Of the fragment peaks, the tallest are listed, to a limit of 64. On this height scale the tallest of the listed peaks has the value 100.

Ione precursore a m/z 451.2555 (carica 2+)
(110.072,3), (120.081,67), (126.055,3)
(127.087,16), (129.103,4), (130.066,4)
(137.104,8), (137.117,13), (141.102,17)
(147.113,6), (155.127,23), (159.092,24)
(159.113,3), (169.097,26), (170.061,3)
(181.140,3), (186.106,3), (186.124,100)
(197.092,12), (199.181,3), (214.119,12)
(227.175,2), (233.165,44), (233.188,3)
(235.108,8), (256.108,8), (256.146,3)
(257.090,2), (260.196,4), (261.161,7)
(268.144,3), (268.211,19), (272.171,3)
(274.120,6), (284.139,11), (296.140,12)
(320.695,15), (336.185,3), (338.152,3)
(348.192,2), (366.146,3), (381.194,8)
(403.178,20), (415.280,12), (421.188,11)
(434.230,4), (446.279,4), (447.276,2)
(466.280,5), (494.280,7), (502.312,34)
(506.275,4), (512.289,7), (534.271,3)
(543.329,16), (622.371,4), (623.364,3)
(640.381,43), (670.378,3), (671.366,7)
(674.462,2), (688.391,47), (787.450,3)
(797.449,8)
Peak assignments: 155.13 [y1 +K(+8.01)] | 268.21 [y2 +L] | 415.28 [y3 +F] | 502.31 [y4 +S] | 688.39 [y5 +W] | 214.12 [b2 +NV] | 137.12 [y1-H2O] | 670.38 [y5-H2O] | 671.37 [y5-NH3] | 336.19 [y5-NH3 2+] | 197.09 [b2-NH3] | 186.12 [a2] | 233.17 [internal-FL-CO] | 235.11 [internal-SF] | 256.11 [internal-WS-H2O] | 261.16 [internal-FL] | 274.12 [internal-WS] | 348.19 [internal-SFL] | 403.18 [internal-WSF-H2O] | 421.19 [internal-WSF] | 534.27 [internal-WSFL] | 120.08 [imm F] | 159.09 [imm W]
Candidates, best first:
  NVWSFLK(+8.01)	0.99
Mods: a heavy SILAC label on K7
Error: +1.7 ppm
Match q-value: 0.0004
Stretches of unproven order: N1-V2

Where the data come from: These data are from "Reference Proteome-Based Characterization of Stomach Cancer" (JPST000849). The origin of the sample is Homo sapiens. Sample details: strain: SNU-1; material: cells; health: stomach cancer; fraction: fraction 7. The digestion used trypsin. The mass spectrometer used was Q Exactive, with HCD as the fragmentation method.